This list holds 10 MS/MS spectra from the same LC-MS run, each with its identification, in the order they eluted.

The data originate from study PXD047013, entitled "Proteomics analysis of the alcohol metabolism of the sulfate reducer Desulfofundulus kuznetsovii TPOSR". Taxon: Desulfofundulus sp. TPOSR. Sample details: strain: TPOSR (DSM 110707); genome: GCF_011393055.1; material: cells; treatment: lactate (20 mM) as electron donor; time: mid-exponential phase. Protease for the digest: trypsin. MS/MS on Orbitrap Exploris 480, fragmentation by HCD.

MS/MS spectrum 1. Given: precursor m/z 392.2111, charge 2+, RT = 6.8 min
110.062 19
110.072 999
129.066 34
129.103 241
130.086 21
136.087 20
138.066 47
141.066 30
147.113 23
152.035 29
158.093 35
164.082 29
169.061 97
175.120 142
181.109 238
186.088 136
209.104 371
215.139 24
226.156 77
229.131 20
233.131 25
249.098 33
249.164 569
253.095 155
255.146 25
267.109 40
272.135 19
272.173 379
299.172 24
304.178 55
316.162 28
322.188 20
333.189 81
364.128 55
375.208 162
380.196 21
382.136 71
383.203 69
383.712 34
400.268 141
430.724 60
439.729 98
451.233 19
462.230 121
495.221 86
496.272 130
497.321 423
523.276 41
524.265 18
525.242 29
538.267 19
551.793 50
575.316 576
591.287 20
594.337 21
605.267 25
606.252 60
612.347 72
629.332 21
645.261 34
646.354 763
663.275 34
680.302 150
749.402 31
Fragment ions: 175.120 is y1, 333.189 is y3, 462.230 is y4, 575.316 is y5, 646.354 is y6, 209.104 is b2, 322.188 is b3, 451.233 is b4, 538.267 is b5, 158.093 is y1-NH3, 229.131 is y2-NH3, 316.162 is y3-NH3, 629.332 is y6-NH3, 304.178 is b3-H2O, 591.287 is b6-H2O, 181.109 is a2, 383.203 is precursor-H2O^2+, 110.072 is imm(H)
Hits:
#1 HALESAR (0.99)
PTMs: none
Elemental formula: C32H54N12O11
Theoretical neutral mass: 782.4035 Da
Matched intensity: 48%
Bond coverage: 6 of 6
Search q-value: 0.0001
Measured neutral mass: 782.408 Da

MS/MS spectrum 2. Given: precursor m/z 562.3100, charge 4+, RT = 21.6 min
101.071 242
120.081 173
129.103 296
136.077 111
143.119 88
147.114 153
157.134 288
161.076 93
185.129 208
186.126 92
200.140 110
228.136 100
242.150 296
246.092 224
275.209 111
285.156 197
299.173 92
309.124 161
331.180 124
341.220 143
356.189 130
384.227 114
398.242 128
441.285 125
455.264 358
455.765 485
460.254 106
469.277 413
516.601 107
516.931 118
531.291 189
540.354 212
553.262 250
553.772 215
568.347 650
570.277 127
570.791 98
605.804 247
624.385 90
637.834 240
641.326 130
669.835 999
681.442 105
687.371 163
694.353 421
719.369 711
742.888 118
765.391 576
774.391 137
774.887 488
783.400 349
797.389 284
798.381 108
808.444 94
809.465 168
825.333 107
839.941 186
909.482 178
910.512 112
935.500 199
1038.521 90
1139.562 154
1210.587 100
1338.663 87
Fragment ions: 147.114 is y1, 275.209 is y2, 909.482 is y7, 1038.521 is y8, 1139.562 is y9, 605.804 is y10^2+, 641.326 is y11^2+, 1338.663 is y12, 669.835 is y12^2+, 719.369 is y13^2+, 783.400 is y14^2+, 839.941 is y15^2+, 185.129 is b2, 242.150 is b3, 299.173 is b4, 398.242 is b5, 469.277 is b6, 568.347 is b7, 129.103 is y1-H2O, 637.834 is y12-CH4SO^2+, 687.371 is y13-CH4SO^2+, 774.391 is y14-H2O^2+, 774.887 is y14-NH3^2+, 157.134 is a2, 441.285 is a6, 540.354 is a7, 200.140 is int. QV-CO, 228.136 is int. QV, 285.156 is int. QVG, 341.220 is int. VIQ, 101.071 is imm(Q)
Hits:
#1 LAGGVAVIQVGAATETEM[Oxidation]KEKK (0.99)
PTMs: oxidation on M18
Elemental formula: C96H168N26O33S
Theoretical neutral mass: 2245.1988 Da
Matched intensity: 58%
Bond coverage: 16 of 21
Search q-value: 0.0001
Measured neutral mass: 2245.211 Da

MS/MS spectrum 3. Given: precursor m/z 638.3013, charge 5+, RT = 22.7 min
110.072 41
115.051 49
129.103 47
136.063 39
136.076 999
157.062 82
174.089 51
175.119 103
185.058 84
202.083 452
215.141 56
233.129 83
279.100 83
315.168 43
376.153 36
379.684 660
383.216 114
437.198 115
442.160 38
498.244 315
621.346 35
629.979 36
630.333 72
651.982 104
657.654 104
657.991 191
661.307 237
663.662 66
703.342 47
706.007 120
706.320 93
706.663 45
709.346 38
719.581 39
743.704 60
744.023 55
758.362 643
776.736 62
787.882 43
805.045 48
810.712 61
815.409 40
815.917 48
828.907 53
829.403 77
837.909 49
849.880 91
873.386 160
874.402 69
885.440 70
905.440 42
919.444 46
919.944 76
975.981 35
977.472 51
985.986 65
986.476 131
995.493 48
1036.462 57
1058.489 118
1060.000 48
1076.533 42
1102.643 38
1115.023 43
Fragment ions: 175.119 is y1, 383.216 is y3, 498.244 is y4, 661.307 is y5, 758.362 is y6, 379.684 is y6^2+, 873.386 is y7, 437.198 is y7^2+, 1036.462 is y8, 202.083 is b2, 315.168 is b3, 837.909 is b15^2+, 629.979 is b18^3+, 663.662 is b19^3+, 810.712 is b22^3+, 185.058 is b2-NH3, 828.907 is b15-H2O^2+, 985.986 is b19-H2O^2+, 986.476 is b19-NH3^2+, 174.089 is a2, 215.141 is int. LT, 279.100 is int. YD, 376.153 is int. YDP, 442.160 is int. YYD, 110.072 is imm(H), 136.076 is imm(Y), 829.403 is b15-H2O^2+ iso1
Hits:
#1 SNLGLTHHMFGRDHAGVGTYYDPYDAHR (0.90)
PTMs: none
Elemental formula: C140H199N43O42S
Theoretical neutral mass: 3186.4478 Da
Matched intensity: 67%
Bond coverage: 12 of 27
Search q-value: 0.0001
Measured neutral mass: 3186.470 Da

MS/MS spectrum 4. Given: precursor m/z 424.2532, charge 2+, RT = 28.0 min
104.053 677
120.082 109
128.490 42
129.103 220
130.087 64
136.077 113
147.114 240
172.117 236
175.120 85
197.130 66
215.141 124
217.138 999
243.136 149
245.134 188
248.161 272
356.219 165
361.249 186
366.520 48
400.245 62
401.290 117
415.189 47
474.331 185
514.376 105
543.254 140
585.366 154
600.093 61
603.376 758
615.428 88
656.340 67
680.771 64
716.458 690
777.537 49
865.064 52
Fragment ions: 147.114 is y1, 248.161 is y2, 361.249 is y3, 474.331 is y4, 603.376 is y5, 716.458 is y6, 245.134 is b2, 129.103 is y1-H2O, 130.087 is y1-NH3, 585.366 is y5-H2O, 217.138 is a2, 197.130 is int. LT-H2O, 215.141 is int. LT, 243.136 is int. LE, 356.219 is int. LEL, 104.053 is imm(M)
Hits:
#1 MLELLTK (0.99)
PTMs: none
Elemental formula: C38H70N8O11S
Theoretical neutral mass: 846.4885 Da
Matched intensity: 78%
Bond coverage: 6 of 6
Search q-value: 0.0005
Measured neutral mass: 846.492 Da

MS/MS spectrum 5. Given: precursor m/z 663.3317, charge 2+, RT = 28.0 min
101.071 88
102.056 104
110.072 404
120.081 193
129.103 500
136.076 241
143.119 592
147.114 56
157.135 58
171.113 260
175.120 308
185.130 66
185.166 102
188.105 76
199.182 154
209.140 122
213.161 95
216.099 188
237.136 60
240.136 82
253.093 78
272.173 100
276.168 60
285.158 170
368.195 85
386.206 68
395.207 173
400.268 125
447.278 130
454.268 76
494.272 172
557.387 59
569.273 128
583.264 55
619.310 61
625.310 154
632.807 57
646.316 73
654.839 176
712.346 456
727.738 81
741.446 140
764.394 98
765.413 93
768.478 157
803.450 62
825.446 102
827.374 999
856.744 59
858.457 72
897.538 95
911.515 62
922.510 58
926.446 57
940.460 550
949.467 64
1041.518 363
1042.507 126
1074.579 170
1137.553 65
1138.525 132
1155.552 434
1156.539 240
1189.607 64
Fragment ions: 175.120 is y1, 395.207 is y3, 494.272 is y4, 625.310 is y5, 712.346 is y6, 827.374 is y7, 940.460 is y8, 1041.518 is y9, 1155.552 is y10, 171.113 is b2, 285.158 is b3, 386.206 is b4, 1137.553 is y10-H2O, 1138.525 is y10-NH3, 569.273 is y10-H2O^2+, 619.310 is y11-NH3^2+, 368.195 is b4-H2O, 143.119 is a2, 188.105 is int. NT-CO, 216.099 is int. NT, 136.076 is imm(Y)
Hits:
#1 AVNTLDSMVGYR (0.99)
PTMs: none
Elemental formula: C56H92N16O19S
Theoretical neutral mass: 1324.6445 Da
Matched intensity: 54%
Bond coverage: 9 of 11
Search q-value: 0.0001
Measured neutral mass: 1324.649 Da

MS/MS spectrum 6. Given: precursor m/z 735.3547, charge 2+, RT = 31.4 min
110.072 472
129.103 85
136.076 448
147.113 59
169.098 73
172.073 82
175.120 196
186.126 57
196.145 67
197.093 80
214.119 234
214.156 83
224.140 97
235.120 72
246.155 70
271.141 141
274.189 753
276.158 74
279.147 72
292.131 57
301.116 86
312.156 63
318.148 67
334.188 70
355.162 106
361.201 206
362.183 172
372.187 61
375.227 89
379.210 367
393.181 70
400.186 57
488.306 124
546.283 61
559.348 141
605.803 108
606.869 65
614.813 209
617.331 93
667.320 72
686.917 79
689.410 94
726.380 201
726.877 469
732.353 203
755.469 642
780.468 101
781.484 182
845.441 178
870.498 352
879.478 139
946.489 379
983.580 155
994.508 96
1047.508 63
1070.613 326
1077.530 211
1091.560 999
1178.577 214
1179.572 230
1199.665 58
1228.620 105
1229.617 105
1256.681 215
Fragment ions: 175.120 is y1, 246.155 is y2, 617.331 is y5, 732.353 is y6, 845.441 is y7, 946.489 is y8, 1077.530 is y9, 1178.577 is y10, 292.131 is b3, 393.181 is b4, 136.076 is imm(Y), 1179.572 is y10 iso1
Hits:
#1 GAYTMTLDEIEAR (0.99)
PTMs: none
Elemental formula: C62H100N16O23S
Theoretical neutral mass: 1468.6868 Da
Matched intensity: 21%
Bond coverage: 8 of 12
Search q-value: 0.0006
Measured neutral mass: 1468.695 Da
Likely also present: VNGESLDPVALVEK, charge 2, m/z 735.40; its peaks: 147.113 is y1, 214.119 is b2, 271.141 is b3, 276.158 is y2, 375.227 is y3, 400.186 is b4, 559.348 is y5, 755.469 is y7, 870.498 is y8, 983.580 is y9, 1070.613 is y10, 1199.665 is y11, 1256.681 is y12

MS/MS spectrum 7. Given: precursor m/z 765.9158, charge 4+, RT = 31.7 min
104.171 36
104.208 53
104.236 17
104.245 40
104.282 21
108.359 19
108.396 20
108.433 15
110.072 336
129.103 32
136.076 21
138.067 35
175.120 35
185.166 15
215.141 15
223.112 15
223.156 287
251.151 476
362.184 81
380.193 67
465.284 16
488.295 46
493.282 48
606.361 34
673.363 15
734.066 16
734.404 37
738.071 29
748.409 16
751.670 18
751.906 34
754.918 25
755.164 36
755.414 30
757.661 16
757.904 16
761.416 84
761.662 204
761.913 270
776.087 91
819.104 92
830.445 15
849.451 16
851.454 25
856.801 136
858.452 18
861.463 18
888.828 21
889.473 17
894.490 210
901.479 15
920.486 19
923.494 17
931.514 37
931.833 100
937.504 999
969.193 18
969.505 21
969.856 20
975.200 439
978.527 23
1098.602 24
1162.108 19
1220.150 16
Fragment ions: 175.120 is y1, 488.295 is y4, 861.463 is y7, 830.445 is y14^2+, 738.071 is y19^3+, 776.087 is y20^3+, 819.104 is y21^3+, 856.801 is y22^3+, 894.490 is y23^3+, 937.504 is y24^3+, 975.200 is y25^3+, 251.151 is b2, 380.193 is b3, 493.282 is b4, 606.361 is b5, 849.451 is b7, 901.479 is b16^2+, 734.066 is b19^3+, 858.452 is b22^3+, 362.184 is b3-H2O, 1098.602 is b10-H2O, 223.156 is a2, 465.284 is a4, 761.416 is precursor-H2O^4+, 761.662 is precursor-NH3^4+, 110.072 is imm(H), 734.404 is b19^3+ iso1, 761.913 is precursor-NH3^4+ iso1
Hits:
#1 HLELIENPAVREETVARLEMIEKGQR (0.90)
PTMs: none
Elemental formula: C131H222N40O42S
Theoretical neutral mass: 3059.6186 Da
Matched intensity: 82%
Bond coverage: 12 of 25
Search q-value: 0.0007
Measured neutral mass: 3059.634 Da

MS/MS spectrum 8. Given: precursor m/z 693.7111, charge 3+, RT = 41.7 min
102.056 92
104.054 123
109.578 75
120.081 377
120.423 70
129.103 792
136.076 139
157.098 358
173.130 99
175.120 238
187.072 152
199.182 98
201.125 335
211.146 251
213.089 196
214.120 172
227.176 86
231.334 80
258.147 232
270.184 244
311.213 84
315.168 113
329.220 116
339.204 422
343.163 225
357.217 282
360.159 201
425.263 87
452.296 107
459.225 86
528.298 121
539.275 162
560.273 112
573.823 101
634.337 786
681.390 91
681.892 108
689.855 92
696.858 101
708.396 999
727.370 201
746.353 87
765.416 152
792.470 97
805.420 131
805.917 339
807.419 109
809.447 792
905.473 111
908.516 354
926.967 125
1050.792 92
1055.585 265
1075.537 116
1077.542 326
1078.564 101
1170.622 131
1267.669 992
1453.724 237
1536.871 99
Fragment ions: 175.120 is y1, 425.263 is y3, 708.396 is y5, 809.447 is y6, 908.516 is y7, 1055.585 is y8, 528.298 is y8^2+, 1170.622 is y9, 1267.669 is y10, 634.337 is y10^2+, 1453.724 is y12, 727.370 is y12^2+, 805.420 is y14^2+, 905.473 is y16^2+, 157.098 is b2, 270.184 is b3, 357.217 is b4, 689.855 is y11-H2O^2+, 339.204 is b4-H2O, 129.103 is a2, 329.220 is a4, 173.130 is int. IS-CO, 187.072 is int. GE, 201.125 is int. IS, 213.089 is int. PD, 214.120 is int. GVG, 258.147 is int. SLG, 343.163 is int. GVGE, 360.159 is int. PDF, 459.225 is int. PDFV, 560.273 is int. PDFVT, 102.056 is imm(E), 120.081 is imm(F)
Hits:
#1 GVISLGVGEPDFVTPWHIR (0.99)
PTMs: none
Elemental formula: C97H147N25O26
Theoretical neutral mass: 2078.0949 Da
Matched intensity: 75%
Bond coverage: 13 of 18
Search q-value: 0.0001
Measured neutral mass: 2078.111 Da

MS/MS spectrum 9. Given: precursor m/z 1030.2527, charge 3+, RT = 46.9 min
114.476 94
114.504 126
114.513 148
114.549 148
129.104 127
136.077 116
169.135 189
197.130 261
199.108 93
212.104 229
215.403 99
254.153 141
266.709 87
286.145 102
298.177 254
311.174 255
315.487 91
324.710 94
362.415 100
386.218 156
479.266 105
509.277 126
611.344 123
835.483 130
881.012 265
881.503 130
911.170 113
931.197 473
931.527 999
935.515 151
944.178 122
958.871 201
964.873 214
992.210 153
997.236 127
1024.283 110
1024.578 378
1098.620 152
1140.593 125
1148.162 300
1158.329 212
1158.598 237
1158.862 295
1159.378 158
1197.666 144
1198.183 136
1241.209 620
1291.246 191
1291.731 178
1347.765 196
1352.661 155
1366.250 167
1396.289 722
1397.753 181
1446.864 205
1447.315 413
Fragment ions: 1098.620 is y20^2+, 1148.162 is y21^2+, 1241.209 is y23^2+, 1347.765 is y25^2+, 1396.289 is y26^2+, 931.197 is y26^3+, 997.236 is y28^3+, 197.130 is b2, 298.177 is b3, 509.277 is b5, 1291.731 is b13, 881.012 is b17^2+, 129.104 is y1-H2O, 169.135 is a2, 1024.578 is precursor-NH3^3+, 311.174 is int. PNV, 931.527 is y26^3+ iso1
Hits:
#1 VPTPNVSVVDLVAELARPTSKEEINAVLK (0.90)
PTMs: none
Elemental formula: C137H234N36O44
Theoretical neutral mass: 3087.7180 Da
Matched intensity: 48%
Bond coverage: 10 of 28
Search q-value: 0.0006
Measured neutral mass: 3087.736 Da

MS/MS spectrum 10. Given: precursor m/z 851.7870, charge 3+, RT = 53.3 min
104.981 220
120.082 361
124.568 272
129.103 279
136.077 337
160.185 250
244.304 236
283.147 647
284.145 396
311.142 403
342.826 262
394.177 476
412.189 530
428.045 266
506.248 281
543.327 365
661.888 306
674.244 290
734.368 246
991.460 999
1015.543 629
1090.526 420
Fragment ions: 506.248 is y4, 734.368 is y6, 991.460 is y9, 1090.526 is y10, 311.142 is b2, 412.189 is b3, 129.103 is y1-H2O, 394.177 is b3-H2O, 1015.543 is b18-H2O^2+, 283.147 is a2, 120.082 is imm(F), 136.077 is imm(Y)
Hits:
#1 YFTLPGKLFPWLVGAEDLTEEK (0.90)
PTMs: none
Elemental formula: C123H181N25O34
Theoretical neutral mass: 2552.3203 Da
Matched intensity: 66%
Bond coverage: 6 of 21
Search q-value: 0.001
Measured neutral mass: 2552.339 Da